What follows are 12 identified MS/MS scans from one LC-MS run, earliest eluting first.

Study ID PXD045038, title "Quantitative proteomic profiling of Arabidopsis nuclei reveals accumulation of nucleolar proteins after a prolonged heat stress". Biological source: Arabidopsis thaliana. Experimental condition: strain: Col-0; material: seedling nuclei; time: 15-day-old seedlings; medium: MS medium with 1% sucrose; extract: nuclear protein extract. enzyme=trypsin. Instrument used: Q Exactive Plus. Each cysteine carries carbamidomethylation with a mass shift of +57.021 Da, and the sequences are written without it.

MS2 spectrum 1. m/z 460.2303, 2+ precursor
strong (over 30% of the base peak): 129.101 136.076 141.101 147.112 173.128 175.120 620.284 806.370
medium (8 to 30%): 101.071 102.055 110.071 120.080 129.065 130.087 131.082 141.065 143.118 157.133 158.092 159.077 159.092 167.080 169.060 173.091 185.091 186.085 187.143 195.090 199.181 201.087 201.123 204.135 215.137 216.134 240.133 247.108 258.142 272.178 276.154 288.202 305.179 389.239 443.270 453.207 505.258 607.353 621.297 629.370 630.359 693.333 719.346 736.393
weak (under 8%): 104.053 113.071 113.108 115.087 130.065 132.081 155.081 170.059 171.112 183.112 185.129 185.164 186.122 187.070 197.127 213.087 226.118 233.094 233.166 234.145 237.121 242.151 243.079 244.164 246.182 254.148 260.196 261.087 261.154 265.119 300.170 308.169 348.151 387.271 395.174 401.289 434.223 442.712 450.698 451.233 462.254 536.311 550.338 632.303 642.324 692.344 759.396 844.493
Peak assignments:
imm. E	102.055
y1-H2O	129.101
y1-NH3	130.087
y1	147.112
imm. W	159.092
y2-H2O	186.122
y2	204.135
a2	272.178
b2	300.170
y3	305.179
y7-NH3^2	395.174
y4	434.223
y5	505.258
y6	620.284
y7	806.370
Interpretation: IWDAETGK, probability 99%
Theoretical neutral mass: 918.4447 Da; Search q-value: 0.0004

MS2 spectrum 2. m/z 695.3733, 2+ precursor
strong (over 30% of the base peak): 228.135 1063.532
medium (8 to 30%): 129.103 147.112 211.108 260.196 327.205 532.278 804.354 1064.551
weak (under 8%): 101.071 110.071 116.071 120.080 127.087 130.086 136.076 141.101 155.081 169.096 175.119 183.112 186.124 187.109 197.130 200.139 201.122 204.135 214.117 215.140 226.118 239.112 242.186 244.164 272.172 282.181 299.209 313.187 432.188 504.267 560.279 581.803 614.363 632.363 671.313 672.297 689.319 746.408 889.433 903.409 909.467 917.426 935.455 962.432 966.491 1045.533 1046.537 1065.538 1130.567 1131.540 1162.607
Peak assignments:
internal PG-CO	127.087
y1-H2O	129.103
y1-NH3	130.086
imm. Y	136.076
y1	147.112
internal PG	155.081
internal NV-CO	186.124
internal VP	197.130
a2	200.139
b2-NH3	211.108
internal NV	214.117
b2	228.135
y2-H2O	242.186
y2	260.196
a3	299.209
b3	327.205
internal PGYN	432.188
y4	504.267
y9^2	532.278
y10^2	581.803
y5	632.363
y6	746.408
y7	909.467
y8	966.491
y9-H2O	1045.533
y9-H2O isotope	1046.537
y9	1063.532
b10	1130.567
y10	1162.607
Interpretation: INVPGYNKEDIK, probability 99%
Theoretical neutral mass: 1388.7300 Da; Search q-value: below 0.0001

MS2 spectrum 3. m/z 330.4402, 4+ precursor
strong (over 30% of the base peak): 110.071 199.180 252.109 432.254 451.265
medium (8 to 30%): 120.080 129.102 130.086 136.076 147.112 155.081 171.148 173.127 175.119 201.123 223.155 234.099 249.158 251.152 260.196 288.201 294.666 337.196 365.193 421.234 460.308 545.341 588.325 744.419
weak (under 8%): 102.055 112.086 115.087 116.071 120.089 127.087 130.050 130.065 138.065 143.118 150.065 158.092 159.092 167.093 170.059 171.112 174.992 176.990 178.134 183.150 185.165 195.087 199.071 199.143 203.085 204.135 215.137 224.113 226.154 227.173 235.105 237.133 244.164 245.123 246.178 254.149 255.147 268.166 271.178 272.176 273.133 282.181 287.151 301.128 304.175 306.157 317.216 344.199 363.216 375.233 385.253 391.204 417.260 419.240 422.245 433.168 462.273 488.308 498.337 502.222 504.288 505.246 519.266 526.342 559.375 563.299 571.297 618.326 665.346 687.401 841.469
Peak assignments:
imm. H	110.071
imm. R-NH3	112.086
imm. Y	136.076
a2	143.118
y1-NH3	158.092
b2	171.112
y1	175.119
internal GGH	252.109
internal PGV	254.149
internal LPG	268.166
y2-NH3	271.178
y2	288.201
y4^2	294.666
a4	337.196
y5^2	344.199
b4	365.193
y7^2	421.234
y3	451.265
y4-NH3	571.297
y4	588.325
y5	687.401
y6	744.419
y7	841.469
Interpretation: IGGHLPGVHYIR, probability 99%
Theoretical neutral mass: 1317.7306 Da; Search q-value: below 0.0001

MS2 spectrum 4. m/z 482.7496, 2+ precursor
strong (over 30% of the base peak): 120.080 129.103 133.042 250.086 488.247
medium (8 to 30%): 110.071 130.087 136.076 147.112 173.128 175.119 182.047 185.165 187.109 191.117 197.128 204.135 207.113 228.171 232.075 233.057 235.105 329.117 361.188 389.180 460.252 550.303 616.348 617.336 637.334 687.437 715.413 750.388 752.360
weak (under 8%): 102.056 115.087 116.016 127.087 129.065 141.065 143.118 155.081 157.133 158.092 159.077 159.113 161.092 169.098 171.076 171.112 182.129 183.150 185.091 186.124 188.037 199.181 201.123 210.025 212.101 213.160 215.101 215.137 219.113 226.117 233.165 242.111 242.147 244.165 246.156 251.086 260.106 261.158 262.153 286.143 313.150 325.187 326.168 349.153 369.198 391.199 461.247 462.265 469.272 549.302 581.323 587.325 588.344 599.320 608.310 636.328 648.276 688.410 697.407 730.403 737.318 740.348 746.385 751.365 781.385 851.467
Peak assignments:
imm. F	120.080
imm. C(cam)	133.042
b2	228.171
y2-H2O	232.075
y2	250.086
y3	349.153
internal PSGF	389.180
internal SGFV	391.199
b5	469.272
internal PSGFV	488.247
b6-NH3	599.320
b6	616.348
internal PSGFVC	648.276
b7-H2O	697.407
b7	715.413
y7	737.318
Interpretation: KVPSGFVCA, probability 98%
Theoretical neutral mass: 963.4848 Da; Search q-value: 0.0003

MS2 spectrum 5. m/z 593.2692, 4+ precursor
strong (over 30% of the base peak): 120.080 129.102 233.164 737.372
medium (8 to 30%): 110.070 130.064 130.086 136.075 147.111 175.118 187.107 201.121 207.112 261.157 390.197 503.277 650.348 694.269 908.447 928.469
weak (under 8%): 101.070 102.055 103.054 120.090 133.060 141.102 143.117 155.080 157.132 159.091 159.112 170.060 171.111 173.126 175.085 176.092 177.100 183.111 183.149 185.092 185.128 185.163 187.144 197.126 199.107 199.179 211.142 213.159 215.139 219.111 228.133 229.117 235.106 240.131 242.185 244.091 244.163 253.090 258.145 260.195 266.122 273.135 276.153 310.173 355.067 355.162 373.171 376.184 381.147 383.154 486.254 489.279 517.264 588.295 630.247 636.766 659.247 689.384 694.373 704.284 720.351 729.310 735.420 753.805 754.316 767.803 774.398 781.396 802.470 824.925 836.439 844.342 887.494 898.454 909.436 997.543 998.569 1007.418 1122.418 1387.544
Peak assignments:
a2	101.070
imm. E	102.055
imm. H	110.070
imm. F	120.080
y1-H2O	129.102
y2-NH3^2	130.064
y1-NH3	130.086
imm. Y	136.075
y1	147.111
internal VS-CO	159.112
internal VS	187.107
internal DL-CO	201.121
internal SF-CO	207.112
internal IN	228.133
internal DL	229.117
internal FI-CO	233.164
internal SF	235.106
internal NE	244.091
internal HD	253.090
y2-H2O	258.145
internal FI	261.157
b3	266.122
y2	276.153
y3-NH3	373.171
b4	381.147
y3	390.197
y4-NH3	486.254
y4	503.277
b12^2	636.766
y5	650.348
b6	659.247
b13^2	694.269
y6-NH3	720.351
y6	737.372
b14^2	767.803
y7	836.439
b13	1387.544
Interpretation: AGHDYDGGRDLDDFVSFINEK, probability 99%
Theoretical neutral mass: 2369.0560 Da; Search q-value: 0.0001

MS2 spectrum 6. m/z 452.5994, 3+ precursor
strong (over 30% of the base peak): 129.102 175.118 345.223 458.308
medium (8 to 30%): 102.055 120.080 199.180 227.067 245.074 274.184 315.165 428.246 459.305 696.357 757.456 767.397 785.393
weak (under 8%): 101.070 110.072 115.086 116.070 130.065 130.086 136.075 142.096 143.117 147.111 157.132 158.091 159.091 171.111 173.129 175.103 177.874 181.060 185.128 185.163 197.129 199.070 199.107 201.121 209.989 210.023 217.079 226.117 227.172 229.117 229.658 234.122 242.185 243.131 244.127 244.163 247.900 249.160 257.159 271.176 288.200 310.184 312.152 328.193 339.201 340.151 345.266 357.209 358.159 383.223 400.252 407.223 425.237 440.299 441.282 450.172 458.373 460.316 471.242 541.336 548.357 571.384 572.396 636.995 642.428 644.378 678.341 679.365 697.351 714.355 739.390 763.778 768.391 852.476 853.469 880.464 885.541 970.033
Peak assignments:
a1	102.055
internal AV-CO	143.117
internal AI-CO	157.132
y1-NH3	158.091
internal AV	171.111
y1	175.118
internal AI	185.128
internal LI-CO	199.180
internal DL-CO	201.121
a2	217.079
b2-H2O	227.067
internal LI	227.172
internal DL	229.117
y4^2	229.658
internal IK	242.185
internal KD	244.127
b2	245.074
y2-NH3	257.159
y2	274.184
internal KDA	315.165
y3-NH3	328.193
b3-H2O	340.151
y3	345.223
internal IKD	357.209
b3	358.159
internal IKDA	428.246
y4-H2O	440.299
y4-NH3	441.282
y4	458.308
b4	471.242
y5	571.384
y6	642.428
b6-H2O	696.357
b6-NH3	697.351
b6	714.355
y7	757.456
b7-H2O	767.397
b7-NH3	768.391
b7	785.393
b8-H2O	880.464
y8	885.541
Interpretation: EDLIKDAILAVR, probability 99%
Theoretical neutral mass: 1354.7820 Da; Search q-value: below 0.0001

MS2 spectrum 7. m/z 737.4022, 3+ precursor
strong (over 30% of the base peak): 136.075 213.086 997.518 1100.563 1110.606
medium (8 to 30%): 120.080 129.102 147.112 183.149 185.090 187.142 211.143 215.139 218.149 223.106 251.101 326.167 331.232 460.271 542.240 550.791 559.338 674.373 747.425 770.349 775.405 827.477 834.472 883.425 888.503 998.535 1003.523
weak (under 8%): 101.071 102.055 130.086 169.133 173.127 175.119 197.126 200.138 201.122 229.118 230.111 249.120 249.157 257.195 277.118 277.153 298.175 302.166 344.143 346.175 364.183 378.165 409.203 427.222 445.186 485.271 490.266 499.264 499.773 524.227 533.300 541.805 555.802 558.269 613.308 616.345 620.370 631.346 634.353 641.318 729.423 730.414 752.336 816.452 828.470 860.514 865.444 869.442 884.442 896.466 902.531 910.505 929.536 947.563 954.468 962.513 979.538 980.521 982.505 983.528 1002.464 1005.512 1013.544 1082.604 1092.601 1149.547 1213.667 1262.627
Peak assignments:
imm. E	102.055
imm. F	120.080
b2^2	129.102
y1-NH3	130.086
imm. Y	136.075
y1	147.112
internal LP-CO	183.149
internal PD-CO	185.090
internal TL-CO	187.142
internal TL-H2O	197.126
y2-H2O	200.138
y2-NH3	201.122
internal LP	211.143
internal PD	213.086
internal TL	215.139
y2	218.149
internal SY-CO	223.106
internal DL	229.118
internal FE-CO	249.120
internal YL-CO	249.157
internal SY	251.101
b2	257.195
internal FE	277.118
internal YL	277.153
internal LPD	326.167
y3	331.232
internal DVE	344.143
internal LSY-H2O	346.175
internal LSY	364.183
internal FET	378.165
internal DLTD	445.186
y4	460.271
b8-H2O^2	490.266
b8^2	499.264
b4	533.300
internal PDLTD	542.240
y10^2	550.791
b9^2	555.802
y5	559.338
b5-H2O	616.345
b5	634.353
y6	674.373
b6-H2O	729.423
b6-NH3	730.414
b6	747.425
y7	775.405
b7-H2O	816.452
b7	834.472
y8	888.503
b8-H2O	979.538
b8-NH3	980.521
b8	997.518
y9	1003.523
b9-H2O	1092.601
y10	1100.563
b9	1110.606
y11	1213.667
Interpretation: KKFETLSYLPDLTDVELAK, probability 99%
Theoretical neutral mass: 2209.1882 Da; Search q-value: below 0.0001

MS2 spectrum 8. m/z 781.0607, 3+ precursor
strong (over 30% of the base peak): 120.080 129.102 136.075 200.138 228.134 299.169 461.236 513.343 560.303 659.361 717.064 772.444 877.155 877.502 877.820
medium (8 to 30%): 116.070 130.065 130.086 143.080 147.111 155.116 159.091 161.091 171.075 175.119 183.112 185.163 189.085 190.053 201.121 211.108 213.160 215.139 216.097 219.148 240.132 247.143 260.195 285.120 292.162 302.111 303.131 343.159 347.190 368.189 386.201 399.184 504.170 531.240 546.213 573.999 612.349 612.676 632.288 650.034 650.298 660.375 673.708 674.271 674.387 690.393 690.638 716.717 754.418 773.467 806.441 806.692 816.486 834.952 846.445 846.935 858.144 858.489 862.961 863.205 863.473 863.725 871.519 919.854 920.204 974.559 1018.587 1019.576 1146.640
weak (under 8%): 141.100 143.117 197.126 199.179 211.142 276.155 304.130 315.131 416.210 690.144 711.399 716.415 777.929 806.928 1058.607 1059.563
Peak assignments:
imm. F	120.080
y1-H2O	129.102
y1-NH3	130.086
imm. Y	136.075
y1	147.111
a2	200.138
b2-NH3	211.108
b2	228.134
y2	276.155
b3	299.169
y3	347.190
b4-H2O	368.189
b4	386.201
internal PSVD	399.184
y4	461.236
y5	560.303
b6-H2O	632.288
b6	650.298
y6	659.361
y7	772.444
y16^2	846.445
y8	871.519
y9	1018.587
y11	1146.640
Interpretation: NLASYTPSVDM[Oxidation]GAFVIVVNAEK, probability 99%
Theoretical neutral mass: 2340.1671 Da; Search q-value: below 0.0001; Protein: Large ribosomal subunit protein uL13c (RPL13, Q9SYL9); Taxon: Arabidopsis thaliana

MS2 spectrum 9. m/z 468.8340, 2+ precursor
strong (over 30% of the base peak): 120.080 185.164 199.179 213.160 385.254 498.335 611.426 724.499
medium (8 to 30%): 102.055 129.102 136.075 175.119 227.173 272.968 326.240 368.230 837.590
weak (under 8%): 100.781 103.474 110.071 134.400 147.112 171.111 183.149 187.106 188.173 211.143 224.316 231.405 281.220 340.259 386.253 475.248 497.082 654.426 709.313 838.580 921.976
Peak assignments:
y1	175.119
internal LP-CO	183.149
a2	185.164
internal LI-CO	199.179
internal LP	211.143
b2	213.160
internal LI	227.173
b3	326.240
internal LIL	340.259
y3-NH3	368.230
y3	385.254
y4	498.335
y5	611.426
y6	724.499
y7	837.590
Interpretation: VLILLPLR, probability 99%
Theoretical neutral mass: 935.6532 Da; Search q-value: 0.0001

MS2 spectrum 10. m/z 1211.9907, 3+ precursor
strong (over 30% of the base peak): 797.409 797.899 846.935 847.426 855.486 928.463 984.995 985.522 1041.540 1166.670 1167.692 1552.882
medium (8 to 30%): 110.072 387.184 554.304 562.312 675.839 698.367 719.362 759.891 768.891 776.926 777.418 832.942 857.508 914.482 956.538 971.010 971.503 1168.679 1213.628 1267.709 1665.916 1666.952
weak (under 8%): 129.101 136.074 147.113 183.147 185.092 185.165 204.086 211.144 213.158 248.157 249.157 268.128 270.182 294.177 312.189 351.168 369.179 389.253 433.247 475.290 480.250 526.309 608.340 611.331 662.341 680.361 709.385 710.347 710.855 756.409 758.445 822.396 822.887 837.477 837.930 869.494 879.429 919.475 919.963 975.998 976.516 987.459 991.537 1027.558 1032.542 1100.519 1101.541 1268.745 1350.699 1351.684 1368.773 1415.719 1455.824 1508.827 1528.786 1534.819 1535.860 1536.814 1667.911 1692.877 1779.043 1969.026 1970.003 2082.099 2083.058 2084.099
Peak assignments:
imm. H	110.072
y1-H2O	129.101
imm. Y	136.074
y1	147.113
internal IP-CO	183.147
internal PS	185.092
a2	185.165
internal IP	211.144
b2	213.158
y2	248.157
b3	270.182
internal TPL	312.189
internal PSTT	387.184
internal GVYI	433.247
y5	475.290
y11-H2O^2	526.309
b5	554.304
y6	562.312
b6	611.331
b13^2	675.839
b7-H2O	680.361
b7	698.367
b14-H2O^2	710.347
b14-H2O^2 isotope	710.855
b14^2	719.362
y8	758.445
b15-H2O^2	759.891
b15^2	768.891
y16^2	776.926
b16^2	797.409
y9-H2O	837.477
b17-H2O^2	837.930
b17^2	846.935
y9	855.486
b18-H2O^2	919.475
b18^2	928.463
y10	956.538
b19-H2O^2	975.998
b19^2	984.995
b10	987.459
b20-H2O^2	1032.542
b20^2	1041.540
b11	1100.519
y12	1166.670
b12	1213.628
y13	1267.709
b13	1350.699
y14	1368.773
y15	1455.824
y16-H2O	1534.819
y16-NH3	1535.860
b30^2	1536.814
y16	1552.882
y17	1665.916
b17	1692.877
y18	1779.043
b19	1969.026
b20	2082.099
Interpretation: IVGFHGSSSDLIHSVGVYIIPSTTPLTPPVSGGLTK, probability 99%
Theoretical neutral mass: 3632.9454 Da; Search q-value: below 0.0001

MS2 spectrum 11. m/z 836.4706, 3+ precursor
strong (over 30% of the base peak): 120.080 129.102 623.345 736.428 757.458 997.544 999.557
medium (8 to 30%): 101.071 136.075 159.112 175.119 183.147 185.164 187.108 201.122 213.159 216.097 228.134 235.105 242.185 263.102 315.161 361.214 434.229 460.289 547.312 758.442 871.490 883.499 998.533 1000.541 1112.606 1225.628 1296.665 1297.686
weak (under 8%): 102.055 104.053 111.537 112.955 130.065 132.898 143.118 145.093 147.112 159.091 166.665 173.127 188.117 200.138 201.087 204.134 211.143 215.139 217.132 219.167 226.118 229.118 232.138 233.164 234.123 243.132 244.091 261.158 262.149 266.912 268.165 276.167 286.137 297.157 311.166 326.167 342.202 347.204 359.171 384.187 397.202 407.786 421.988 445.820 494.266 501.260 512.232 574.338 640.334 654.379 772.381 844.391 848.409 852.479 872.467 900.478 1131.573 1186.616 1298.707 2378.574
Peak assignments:
imm. E	102.055
imm. F	120.080
imm. Y	136.075
y1	175.119
a2	185.164
b4-NH3^2	211.143
b2	213.159
y2	262.149
internal PGI	268.165
internal VAD	286.137
y3	361.214
y4	460.289
internal PGIED	512.232
y9-NH3^2	547.312
y5	623.345
y11-NH3^2	640.334
y6	736.428
b8	852.479
y7	883.499
y8	997.544
y17-NH3^2	998.533
b9	999.557
Interpretation: VLKPGIEDFLVADLNFIYVVSR, probability 99%
Theoretical neutral mass: 2506.3835 Da; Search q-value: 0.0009

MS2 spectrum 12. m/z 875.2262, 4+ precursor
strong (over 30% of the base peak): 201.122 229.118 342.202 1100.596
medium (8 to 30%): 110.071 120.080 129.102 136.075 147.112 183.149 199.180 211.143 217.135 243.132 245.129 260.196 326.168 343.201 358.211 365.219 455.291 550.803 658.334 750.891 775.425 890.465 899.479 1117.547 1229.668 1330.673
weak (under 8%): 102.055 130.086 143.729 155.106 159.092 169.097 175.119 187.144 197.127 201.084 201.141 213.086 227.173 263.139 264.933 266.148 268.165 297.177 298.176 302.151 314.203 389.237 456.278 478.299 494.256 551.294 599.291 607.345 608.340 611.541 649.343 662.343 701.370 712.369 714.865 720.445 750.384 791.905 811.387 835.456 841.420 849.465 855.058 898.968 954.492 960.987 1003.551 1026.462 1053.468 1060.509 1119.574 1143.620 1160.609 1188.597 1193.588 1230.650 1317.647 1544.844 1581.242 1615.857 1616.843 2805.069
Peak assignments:
imm. E	102.055
imm. H	110.071
y1-H2O	129.102
y1-NH3	130.086
y1	147.112
internal PA	169.097
internal LP-CO	183.149
internal II-CO	199.180
a2	201.122
internal LP	211.143
internal II	227.173
b2	229.118
internal EI	243.132
y2	260.196
internal PPA	266.148
internal PAV	268.165
a3	314.203
internal PID	326.168
b3	342.202
internal PPAV	365.219
y3	389.237
b4	455.291
internal PPAVE	494.256
y9^2	550.803
internal PPAVEI	607.345
y5	662.343
internal PIDLCI	712.369
y6	775.425
y7	890.465
y8	1003.551
y9	1100.596
y10	1229.668
y11	1330.673
y13	1544.844
y14	1615.857
Interpretation: DIILPPAVEIIDNTQHIATLTEPIDLCIELK, probability 99%
Theoretical neutral mass: 3496.8739 Da; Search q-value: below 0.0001; Protein: DNA-directed RNA polymerase subunit alpha (rpoA, P56762); Taxon: Arabidopsis thaliana